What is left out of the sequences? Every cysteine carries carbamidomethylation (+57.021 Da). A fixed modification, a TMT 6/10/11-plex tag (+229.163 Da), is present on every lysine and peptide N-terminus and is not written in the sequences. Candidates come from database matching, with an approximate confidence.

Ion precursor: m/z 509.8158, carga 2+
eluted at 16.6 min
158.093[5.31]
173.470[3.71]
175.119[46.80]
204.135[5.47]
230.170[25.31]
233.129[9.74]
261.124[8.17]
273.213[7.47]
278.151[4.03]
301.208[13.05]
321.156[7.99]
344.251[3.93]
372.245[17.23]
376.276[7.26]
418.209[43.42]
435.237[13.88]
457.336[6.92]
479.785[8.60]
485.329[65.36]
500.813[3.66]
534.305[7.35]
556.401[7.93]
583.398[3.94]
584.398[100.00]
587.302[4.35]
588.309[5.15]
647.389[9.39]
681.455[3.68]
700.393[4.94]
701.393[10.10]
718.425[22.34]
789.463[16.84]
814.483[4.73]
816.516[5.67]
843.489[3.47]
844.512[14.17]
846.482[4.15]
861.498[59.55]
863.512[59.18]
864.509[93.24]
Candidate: AALVPYR (confident)
Formula: C45[13C]4H80N11[15N]O11
Monoisotopic mass: 1017.6174 Da
Error: -0.4 ppm
Share of listed intensity explained: 61%
Bond coverage: 6 of 6
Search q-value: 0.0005
Protein's organism: Chlamydomonas reinhardtii
Precursor neutral mass: 1017.617 Da
Stretches of unproven order: none
Fragment matches:
158.093[5.31] "y1-NH3"
173.470[3.71] "?"
175.119[46.80] "y1"
204.135[5.47] "?"
230.170[25.31] "tag ion"
233.129[9.74] "int. PY-CO"
261.124[8.17] "int. PY"
273.213[7.47] "a1"
278.151[4.03] "?"
301.208[13.05] "b1"
321.156[7.99] "y2-NH3"
344.251[3.93] "a2"
372.245[17.23] "b2"
376.276[7.26] "?"
418.209[43.42] "y3-NH3"
435.237[13.88] "y3"
457.336[6.92] "a3"
479.785[8.60] "?"
485.329[65.36] "b3"
500.813[3.66] "prec-H2O(2+)"
534.305[7.35] "y4"
556.401[7.93] "a4"
583.398[3.94] "?"
584.398[100.00] "b4"
587.302[4.35] "?"
588.309[5.15] "?"
647.389[9.39] "y5"
681.455[3.68] "b5"
700.393[4.94] "?"
701.393[10.10] "y6-NH3"
718.425[22.34] "y6"
789.463[16.84] "?"
814.483[4.73] "?"
816.516[5.67] "a6"
843.489[3.47] "?"
844.512[14.17] "b6"
846.482[4.15] "?"
861.498[59.55] "?"
863.512[59.18] "?"
864.509[93.24] "?"

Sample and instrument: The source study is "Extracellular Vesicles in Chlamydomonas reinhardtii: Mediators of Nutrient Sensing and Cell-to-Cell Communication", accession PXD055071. Species sampled: Chlamydomonas reinhardtii. Cells grown in TAP or nitrogen-free TAP under continuous light at 25 °C; extracellular vesicles isolated from culture medium and proteins analysed by LC-MS/MS on an Orbitrap Fusion. Conditions of this sample: material: extracellular vesicles from culture medium. Protease used: trypsin. MS2 spectra: HCD, acquired on Orbitrap Fusion.